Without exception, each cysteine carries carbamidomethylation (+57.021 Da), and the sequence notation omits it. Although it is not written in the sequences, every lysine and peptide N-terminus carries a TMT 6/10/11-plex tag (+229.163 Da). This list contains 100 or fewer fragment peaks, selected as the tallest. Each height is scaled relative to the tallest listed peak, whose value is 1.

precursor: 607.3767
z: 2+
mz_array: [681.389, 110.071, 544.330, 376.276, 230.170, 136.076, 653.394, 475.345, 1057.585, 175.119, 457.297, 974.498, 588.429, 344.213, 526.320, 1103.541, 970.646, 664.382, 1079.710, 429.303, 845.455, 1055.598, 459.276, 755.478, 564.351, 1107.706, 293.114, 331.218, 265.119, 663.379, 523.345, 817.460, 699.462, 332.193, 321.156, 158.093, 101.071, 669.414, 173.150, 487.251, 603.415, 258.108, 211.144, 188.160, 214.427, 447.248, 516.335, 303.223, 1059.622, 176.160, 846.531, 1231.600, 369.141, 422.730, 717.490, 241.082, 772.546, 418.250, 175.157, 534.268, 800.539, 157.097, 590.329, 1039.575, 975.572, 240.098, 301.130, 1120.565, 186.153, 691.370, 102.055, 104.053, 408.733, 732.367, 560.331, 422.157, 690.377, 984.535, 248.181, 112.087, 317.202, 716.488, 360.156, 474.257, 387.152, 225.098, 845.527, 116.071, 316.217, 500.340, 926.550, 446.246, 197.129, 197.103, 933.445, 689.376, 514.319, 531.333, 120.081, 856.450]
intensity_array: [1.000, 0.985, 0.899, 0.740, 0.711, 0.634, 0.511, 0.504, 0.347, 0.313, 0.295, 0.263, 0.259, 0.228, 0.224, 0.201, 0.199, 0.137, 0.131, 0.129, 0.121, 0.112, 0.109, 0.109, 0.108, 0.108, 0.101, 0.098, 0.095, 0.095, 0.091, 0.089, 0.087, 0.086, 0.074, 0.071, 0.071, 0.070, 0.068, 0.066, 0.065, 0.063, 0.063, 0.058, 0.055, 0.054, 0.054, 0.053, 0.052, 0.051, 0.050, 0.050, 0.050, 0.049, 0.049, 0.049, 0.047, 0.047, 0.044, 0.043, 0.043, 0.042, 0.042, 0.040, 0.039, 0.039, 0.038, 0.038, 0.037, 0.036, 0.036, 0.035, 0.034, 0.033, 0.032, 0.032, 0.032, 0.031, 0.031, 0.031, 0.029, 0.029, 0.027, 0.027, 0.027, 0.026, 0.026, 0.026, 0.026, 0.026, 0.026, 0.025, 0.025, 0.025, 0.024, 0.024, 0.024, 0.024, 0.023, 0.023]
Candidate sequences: {"TQPLLGSIR": "90%"}
Formula: C51[13C]4H97N14[15N]O15 | Monoisotopic mass: 1212.7393 Da | Mass error: -0.4 ppm | Explained intensity: 13% | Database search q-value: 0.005 | Protein match: Disintegrin and metalloproteinase domain-containing protein 15 (ADAM15, Q13444) | Observed mass: 1212.739 Da | Residues whose order the peaks leave open: P3-L4, L5-S7
Labelled peaks:
mz,ion
101.07,Imm-Q
112.09,Imm-R-NH3
158.09,y1-NH3
175.12,y1
230.17,tag ion
303.22,a1
331.22,b1
459.28,b2
669.41,b4
755.48,y7
926.55,b7

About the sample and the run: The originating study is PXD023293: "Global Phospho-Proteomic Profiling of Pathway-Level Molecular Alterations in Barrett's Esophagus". The specimen is from Homo sapiens. The digest was prepared with trypsin. The mass spectrometer was Q Exactive HF-X. Fragments with a clear isotope pattern were recalculated as singly charged ions.